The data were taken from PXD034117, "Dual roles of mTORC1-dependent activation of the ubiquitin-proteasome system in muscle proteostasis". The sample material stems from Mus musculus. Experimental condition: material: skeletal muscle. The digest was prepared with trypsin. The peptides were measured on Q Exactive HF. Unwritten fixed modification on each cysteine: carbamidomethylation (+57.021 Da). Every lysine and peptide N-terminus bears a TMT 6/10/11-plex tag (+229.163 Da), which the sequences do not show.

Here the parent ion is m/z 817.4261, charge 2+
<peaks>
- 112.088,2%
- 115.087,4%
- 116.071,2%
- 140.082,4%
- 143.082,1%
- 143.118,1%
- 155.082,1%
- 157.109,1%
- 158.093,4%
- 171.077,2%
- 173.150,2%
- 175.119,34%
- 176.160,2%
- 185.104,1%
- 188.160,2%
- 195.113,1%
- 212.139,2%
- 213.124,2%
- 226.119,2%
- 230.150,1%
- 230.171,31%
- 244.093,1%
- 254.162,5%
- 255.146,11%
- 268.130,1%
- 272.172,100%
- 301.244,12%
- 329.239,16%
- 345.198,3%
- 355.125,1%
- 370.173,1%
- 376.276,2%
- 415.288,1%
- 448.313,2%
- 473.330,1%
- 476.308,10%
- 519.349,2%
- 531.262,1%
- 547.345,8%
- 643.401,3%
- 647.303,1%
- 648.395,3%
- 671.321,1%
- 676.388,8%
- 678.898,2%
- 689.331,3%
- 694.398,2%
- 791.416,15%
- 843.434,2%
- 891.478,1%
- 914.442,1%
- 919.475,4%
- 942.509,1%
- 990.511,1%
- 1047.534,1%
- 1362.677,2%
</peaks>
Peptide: VFAEN(deam)QAGLSDPR, confident, 99%
Modified residues: deamidation on N5
Calculated mass: 1632.8310 Da
Precursor mass error: +4.0 ppm
Explained intensity: 83%
Cleavages seen: 10 of 12
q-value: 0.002
From protein: Titin (Ttn, A2ASS6)
Organism: Mus musculus
Residues the ladder does not order: L9-D11
Peak labels: y1 175.119, y2 272.172, y8 843.434, b1 329.239, b2 476.308, b3 547.345, b4 676.388, b5 791.416, b6 919.475, b7 990.511, b8 1047.534, b11 1362.677, y1-H2O 157.109, y1-NH3 158.093, y2-H2O 254.162, y2-NH3 255.146, y3-NH3 370.173, a1 301.244, a2 448.313, a3 519.349, a4 648.395, a6 891.478, internal-N(deam)Q 244.093, imm R-NH3 112.088, intact tag 230.171